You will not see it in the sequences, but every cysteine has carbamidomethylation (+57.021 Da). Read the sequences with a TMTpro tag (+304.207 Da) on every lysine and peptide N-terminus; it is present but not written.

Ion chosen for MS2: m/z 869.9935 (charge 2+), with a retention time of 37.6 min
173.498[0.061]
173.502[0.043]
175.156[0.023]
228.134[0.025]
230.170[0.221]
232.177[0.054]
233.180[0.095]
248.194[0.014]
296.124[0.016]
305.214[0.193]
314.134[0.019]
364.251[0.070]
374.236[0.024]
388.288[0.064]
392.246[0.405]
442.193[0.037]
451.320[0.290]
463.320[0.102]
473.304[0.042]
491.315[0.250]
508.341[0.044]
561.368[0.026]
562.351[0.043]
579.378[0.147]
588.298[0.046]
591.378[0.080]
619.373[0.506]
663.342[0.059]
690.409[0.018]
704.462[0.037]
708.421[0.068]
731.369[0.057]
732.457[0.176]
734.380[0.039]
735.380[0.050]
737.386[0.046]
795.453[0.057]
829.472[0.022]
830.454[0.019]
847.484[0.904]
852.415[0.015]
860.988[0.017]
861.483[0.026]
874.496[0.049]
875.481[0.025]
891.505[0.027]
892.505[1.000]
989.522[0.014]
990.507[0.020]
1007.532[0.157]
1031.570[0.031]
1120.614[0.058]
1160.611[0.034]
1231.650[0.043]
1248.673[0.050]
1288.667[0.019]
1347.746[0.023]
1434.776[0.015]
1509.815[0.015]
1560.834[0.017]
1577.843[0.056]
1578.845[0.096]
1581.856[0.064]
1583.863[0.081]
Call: SVQIDPSEQK
Confidence: 99%
Other possibilities: none close
PTMs: only the fixed ones | Chemical formula: C63[13C]14H129N15[15N]4O25 | Share of listed intensity explained: 79% | Organism: Rattus norvegicus | Stretches of unproven order: none
Peak assignments:
- 228.134: internal VQ
- 296.124: internal PSE-H2O
- 305.214: whole tag
- 314.134: internal PSE
- 364.251: a1
- 392.246: b1
- 442.193: internal PSEQ
- 451.320: y1
- 463.320: a2
- 473.304: b2-H2O
- 491.315: b2
- 561.368: y2-H2O
- 562.351: y2-NH3
- 579.378: y2
- 591.378: a3
- 619.373: b3
- 690.409: y3-H2O
- 704.462: a4
- 708.421: y3
- 732.457: b4
- 795.453: y4
- 829.472: b5-H2O
- 830.454: b5-NH3
- 847.484: b5
- 860.988: precursor-H2O^2
- 861.483: precursor-NH3^2
- 874.496: y5-H2O
- 875.481: y5-NH3
- 892.505: y5
- 989.522: y6-H2O
- 990.507: y6-NH3
- 1007.532: y6
- 1031.570: b7
- 1120.614: y7
- 1160.611: b8
- 1231.650: y8-NH3
- 1248.673: y8
- 1288.667: b9
- 1347.746: y9

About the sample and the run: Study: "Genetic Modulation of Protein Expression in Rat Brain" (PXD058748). The analysed material came from Rattus norvegicus. For digestion, trypsin was used. Fragmentation was carried out by HCD, with Orbitrap Fusion as the instrument.